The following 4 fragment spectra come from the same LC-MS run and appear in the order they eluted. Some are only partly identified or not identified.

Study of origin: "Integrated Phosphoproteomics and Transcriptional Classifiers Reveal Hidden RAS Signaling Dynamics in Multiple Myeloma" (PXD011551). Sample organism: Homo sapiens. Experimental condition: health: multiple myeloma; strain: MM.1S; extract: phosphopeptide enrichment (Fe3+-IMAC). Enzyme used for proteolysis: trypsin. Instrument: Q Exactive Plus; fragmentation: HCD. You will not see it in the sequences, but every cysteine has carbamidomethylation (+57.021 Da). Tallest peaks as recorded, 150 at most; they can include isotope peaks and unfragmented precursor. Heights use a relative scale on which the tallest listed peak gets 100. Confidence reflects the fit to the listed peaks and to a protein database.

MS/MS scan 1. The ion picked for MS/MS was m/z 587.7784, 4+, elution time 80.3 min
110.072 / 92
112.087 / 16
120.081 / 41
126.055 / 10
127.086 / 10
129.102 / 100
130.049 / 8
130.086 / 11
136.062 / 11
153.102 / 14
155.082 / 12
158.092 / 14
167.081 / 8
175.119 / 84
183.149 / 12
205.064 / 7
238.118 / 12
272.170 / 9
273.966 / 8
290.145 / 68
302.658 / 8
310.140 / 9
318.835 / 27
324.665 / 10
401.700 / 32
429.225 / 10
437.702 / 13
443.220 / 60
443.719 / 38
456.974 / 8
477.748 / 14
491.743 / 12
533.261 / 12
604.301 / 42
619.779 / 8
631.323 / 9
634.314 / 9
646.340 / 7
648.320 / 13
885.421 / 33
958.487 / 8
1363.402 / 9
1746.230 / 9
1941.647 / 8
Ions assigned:
y1+ 175.12
y2+ 290.15
y4+ 533.26
y5+ 604.30
y5++ 302.66
y9+ 958.49
y12++ 634.31
b6+ 648.32
b6++ 324.67
b8++ 401.70
y1-NH3+ 158.09
b9-H3PO4+ 885.42
b9-H3PO4++ 443.22
b10-H3PO4++ 491.74
int. GP-CO 127.09
int. GP 155.08
int. PPD 310.14
Imm-H 110.07
Imm-R-NH3 112.09
b9-H3PO4++ M+1 443.72
Call: HERPAGPGT[Phospho]PPPDSGPLAKDDR isolated at M+1 [good]

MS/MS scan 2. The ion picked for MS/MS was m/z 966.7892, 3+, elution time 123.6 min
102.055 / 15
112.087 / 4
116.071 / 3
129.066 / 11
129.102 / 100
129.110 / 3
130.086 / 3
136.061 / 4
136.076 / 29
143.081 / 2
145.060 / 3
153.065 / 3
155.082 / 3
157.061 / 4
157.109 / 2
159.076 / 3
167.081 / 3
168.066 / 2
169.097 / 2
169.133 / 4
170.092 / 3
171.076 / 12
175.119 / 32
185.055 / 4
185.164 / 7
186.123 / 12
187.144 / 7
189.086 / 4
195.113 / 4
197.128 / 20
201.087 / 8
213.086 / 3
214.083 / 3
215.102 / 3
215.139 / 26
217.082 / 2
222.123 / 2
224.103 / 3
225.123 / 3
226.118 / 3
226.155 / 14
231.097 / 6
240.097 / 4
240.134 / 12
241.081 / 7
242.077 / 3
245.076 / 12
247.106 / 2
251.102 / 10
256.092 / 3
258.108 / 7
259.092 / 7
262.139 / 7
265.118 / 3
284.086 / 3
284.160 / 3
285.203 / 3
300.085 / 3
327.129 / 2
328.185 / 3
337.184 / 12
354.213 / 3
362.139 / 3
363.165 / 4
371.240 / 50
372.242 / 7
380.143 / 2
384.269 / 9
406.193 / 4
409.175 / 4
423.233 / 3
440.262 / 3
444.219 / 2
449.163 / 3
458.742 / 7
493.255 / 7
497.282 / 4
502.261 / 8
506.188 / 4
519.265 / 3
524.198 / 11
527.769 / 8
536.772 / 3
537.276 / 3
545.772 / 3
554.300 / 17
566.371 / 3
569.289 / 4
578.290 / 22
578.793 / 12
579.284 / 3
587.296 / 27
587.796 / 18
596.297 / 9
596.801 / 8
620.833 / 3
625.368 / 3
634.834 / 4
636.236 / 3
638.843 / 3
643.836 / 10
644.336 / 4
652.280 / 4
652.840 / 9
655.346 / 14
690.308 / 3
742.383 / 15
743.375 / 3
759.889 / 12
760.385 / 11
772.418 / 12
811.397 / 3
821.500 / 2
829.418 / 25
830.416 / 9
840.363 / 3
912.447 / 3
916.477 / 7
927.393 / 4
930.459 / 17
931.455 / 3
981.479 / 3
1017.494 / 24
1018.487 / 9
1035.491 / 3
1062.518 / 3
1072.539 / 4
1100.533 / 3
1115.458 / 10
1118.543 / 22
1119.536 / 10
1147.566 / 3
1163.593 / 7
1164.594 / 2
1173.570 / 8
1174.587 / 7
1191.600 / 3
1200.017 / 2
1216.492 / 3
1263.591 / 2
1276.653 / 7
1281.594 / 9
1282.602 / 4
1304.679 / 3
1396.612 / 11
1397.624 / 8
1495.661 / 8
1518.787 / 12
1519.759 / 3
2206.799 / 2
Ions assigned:
y1+ 175.12
y3+ 371.24
y3++ 186.12
y6+ 652.28
y8+ 840.36
y9+ 927.39
y11+ 1115.46
y13++ 690.31
b2+ 285.20
b3+ 384.27
b7+ 772.42
b9+ 916.48
b9++ 458.74
b10++ 502.26
b11++ 545.77
b12+ 1191.60
b12++ 596.30
b13+ 1304.68
b13++ 652.84
b15+ 1518.79
b15++ 759.89
y1-H2O+ 157.11
y3-NH3+ 354.21
y4-H3PO4+ 440.26
y5-H3PO4+ 497.28
y6-H3PO4+ 554.30
y7-H3PO4+ 655.35
y7-H3PO4++ 328.19
y8-H3PO4+ 742.38
y9-H3PO4+ 829.42
y10-H3PO4+ 930.46
y11-H3PO4+ 1017.49
y12-H3PO4+ 1118.54
y13-H3PO4+ 1281.59
y14-H3PO4+ 1396.61
b6-H2O+ 625.37
b10-H2O++ 493.26
b11-H2O+ 1072.54
b11-H2O++ 536.77
b12-H2O+ 1173.57
b12-H2O++ 587.30
b13-H2O++ 643.84
b26-H3PO4++ 1263.59
a12+ 1163.59
int. GS 145.06
int. TG 159.08
int. PV-CO 169.13
int. ST-H2O 171.08
int. TL-CO 187.14
int. ST 189.09
int. PV 197.13
int. TE-H2O 213.09
int. VD 215.10
int. TL 215.14
int. TE 231.10
int. YT-H2O 247.11
int. YT 265.12
int. DYT 380.14
Imm-E 102.06
Imm-R-NH3 112.09
Imm-Y 136.08
y3+ M+1 372.24
b11-H2O++ M+1 537.28
b12-H2O++ M+1 587.80
b12++ M+1 596.80
b13-H2O++ M+1 644.34
b15++ M+1 760.39
y9-H3PO4+ M+1 830.42
y10-H3PO4+ M+1 931.46
a12+ M+1 1164.59
y13-H3PO4+ M+1 1282.60
y14-H3PO4+ M+1 1397.62
Call: RKVTGTEGSSSTLVDYTSTSSTGGS[Phospho]PVR isolated at M+1 [firm]

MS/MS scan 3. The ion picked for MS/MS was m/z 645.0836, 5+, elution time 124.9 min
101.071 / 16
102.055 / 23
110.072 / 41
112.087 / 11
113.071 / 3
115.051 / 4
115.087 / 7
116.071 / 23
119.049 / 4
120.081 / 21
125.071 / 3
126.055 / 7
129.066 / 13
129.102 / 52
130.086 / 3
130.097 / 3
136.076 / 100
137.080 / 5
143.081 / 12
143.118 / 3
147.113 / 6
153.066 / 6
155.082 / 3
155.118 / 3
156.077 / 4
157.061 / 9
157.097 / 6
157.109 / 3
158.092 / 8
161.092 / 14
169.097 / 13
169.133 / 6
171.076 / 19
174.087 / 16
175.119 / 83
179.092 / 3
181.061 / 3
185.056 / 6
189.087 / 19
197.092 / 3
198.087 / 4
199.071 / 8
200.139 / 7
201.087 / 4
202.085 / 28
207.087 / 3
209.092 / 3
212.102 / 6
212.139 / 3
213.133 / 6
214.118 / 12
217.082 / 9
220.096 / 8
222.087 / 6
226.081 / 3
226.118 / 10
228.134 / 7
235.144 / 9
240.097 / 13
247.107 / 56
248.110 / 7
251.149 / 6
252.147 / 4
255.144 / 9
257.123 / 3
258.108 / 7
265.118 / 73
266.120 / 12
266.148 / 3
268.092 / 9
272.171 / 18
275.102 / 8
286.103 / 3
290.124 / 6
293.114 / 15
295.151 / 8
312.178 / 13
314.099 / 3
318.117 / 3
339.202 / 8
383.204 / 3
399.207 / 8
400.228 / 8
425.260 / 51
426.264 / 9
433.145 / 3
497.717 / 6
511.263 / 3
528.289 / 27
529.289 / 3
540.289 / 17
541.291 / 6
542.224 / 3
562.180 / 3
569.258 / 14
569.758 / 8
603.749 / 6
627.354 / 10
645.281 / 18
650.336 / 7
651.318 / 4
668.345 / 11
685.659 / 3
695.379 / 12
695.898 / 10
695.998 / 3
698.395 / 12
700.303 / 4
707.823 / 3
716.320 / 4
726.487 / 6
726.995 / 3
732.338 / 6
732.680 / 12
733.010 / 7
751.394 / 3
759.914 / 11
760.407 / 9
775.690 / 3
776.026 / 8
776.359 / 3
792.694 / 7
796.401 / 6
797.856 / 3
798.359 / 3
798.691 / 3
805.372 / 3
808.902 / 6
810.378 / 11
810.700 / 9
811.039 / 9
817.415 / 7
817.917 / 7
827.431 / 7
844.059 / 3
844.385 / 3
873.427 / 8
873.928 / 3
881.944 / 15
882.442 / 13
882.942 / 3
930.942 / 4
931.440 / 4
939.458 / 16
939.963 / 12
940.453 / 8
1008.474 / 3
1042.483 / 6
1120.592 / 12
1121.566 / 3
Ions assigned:
y1+ 175.12
y2+ 312.18
y3+ 425.26
y3++ 213.13
y4+ 540.29
y5+ 668.35
y6+ 796.40
y9+ 1120.59
y11++ 695.38
y12++ 759.91
y13++ 817.42
y14++ 881.94
y15++ 939.46
b2+ 293.11
y1-H2O+ 157.11
y1-NH3+ 158.09
y2-NH3+ 295.15
y5-H2O+ 650.34
y5-NH3+ 651.32
y12-NH3++ 751.39
y13-NH3++ 808.90
y14-NH3++ 873.43
y15-NH3++ 930.94
y17-H2O++ 1042.48
b2-H2O+ 275.10
a1+ 102.06
a2+ 265.12
int. TS-CO 161.09
int. TS-H2O 171.08
int. TS 189.09
int. SE-H2O 199.07
int. VQ-CO 200.14
int. VN 214.12
int. SE 217.08
int. VQ 228.13
int. LH 251.15
int. QQ 257.12
Imm-Q 101.07
Imm-H 110.07
Imm-R-NH3 112.09
Imm-Y 136.08
Imm-Y M+1 137.08
a2+ M+1 266.12
y3+ M+1 426.26
y4+ M+1 541.29
y13++ M+1 817.92
y14-NH3++ M+1 873.93
y14++ M+1 882.44
y14++ M+2 882.94
y15-NH3++ M+1 931.44
y15++ M+1 939.96
Call: EYVNS[Phospho]TSEESHDEDEIRPVQQQDLHR isolated at M+1 [tentative]; alternatively EYVNSTSEES[Phospho]HDEDEIRPVQQQDLHR isolated at M+1 [speculative]; alternatively EYVNSTS[Phospho]EESHDEDEIRPVQQQDLHR isolated at M+1 [speculative]; alternatively EYVNST[Phospho]SEESHDEDEIRPVQQQDLHR isolated at M+1 [speculative]
The site of the modification is ambiguous.

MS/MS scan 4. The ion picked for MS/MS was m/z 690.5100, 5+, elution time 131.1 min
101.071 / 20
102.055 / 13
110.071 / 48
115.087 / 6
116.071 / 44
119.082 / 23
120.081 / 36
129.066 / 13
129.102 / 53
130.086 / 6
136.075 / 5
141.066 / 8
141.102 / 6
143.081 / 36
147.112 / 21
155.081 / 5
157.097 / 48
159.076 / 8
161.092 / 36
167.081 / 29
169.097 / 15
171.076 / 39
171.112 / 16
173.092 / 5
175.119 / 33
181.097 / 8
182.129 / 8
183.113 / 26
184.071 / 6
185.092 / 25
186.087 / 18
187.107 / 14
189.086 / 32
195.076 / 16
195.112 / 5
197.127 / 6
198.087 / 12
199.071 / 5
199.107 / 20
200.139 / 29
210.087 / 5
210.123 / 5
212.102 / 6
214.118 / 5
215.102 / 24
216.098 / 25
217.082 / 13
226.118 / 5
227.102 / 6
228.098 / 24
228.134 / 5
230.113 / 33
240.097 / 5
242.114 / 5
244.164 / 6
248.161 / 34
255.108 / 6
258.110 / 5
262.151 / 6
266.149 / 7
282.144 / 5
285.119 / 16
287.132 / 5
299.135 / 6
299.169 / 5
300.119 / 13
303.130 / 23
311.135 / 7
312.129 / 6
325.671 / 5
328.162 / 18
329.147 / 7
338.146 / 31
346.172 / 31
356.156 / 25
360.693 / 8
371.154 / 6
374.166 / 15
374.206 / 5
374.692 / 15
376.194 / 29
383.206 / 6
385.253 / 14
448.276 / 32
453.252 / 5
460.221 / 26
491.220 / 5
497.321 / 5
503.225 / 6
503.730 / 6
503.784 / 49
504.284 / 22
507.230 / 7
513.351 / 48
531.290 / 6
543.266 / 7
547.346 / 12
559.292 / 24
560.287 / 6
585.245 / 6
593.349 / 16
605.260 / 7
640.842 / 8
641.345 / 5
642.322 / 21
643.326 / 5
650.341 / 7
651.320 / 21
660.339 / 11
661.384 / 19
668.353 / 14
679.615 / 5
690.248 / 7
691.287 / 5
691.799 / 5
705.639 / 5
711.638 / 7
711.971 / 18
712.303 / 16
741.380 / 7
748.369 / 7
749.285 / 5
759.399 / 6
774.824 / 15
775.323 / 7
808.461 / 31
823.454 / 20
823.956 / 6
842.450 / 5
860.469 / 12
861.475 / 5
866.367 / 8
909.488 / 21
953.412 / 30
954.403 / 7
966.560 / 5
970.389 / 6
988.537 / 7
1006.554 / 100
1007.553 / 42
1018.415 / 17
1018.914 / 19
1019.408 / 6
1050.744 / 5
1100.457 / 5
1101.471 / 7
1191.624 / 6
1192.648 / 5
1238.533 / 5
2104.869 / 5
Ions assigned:
y1+ 175.12
y2+ 262.15
y3+ 376.19
y4+ 491.22
y5+ 605.26
y5++ 303.13
y7+ 866.37
y8+ 953.41
y9+ 1100.46
y13++ 774.82
y18++ 1018.42
y19+++ 711.64
b2+ 228.13
y20-H2O++ 1101.47
b2-H2O+ 210.12
b6-H3PO4+ 668.35
b6-NH3+ 749.29
b7-H3PO4++ 383.21
b9-H2O++ 507.23
b23-H2O++ 1238.53
a1+ 101.07
a2+ 200.14
Imm-H 110.07
Imm-F 120.08
y19+++ M+1 711.97
y19+++ M+2 712.30
y13++ M+1 775.32
y18++ M+1 1018.91
y18++ M+2 1019.41
Call: QVQSRS[Phospho]PPAVPSPPSSTDHSSHFSNFNDNSR isolated at M+2 [tentative]; alternatively QVQS[Phospho]RSPPAVPSPPSSTDHSSHFSNFNDNSR isolated at M+2 [speculative]
The site of the modification is ambiguous.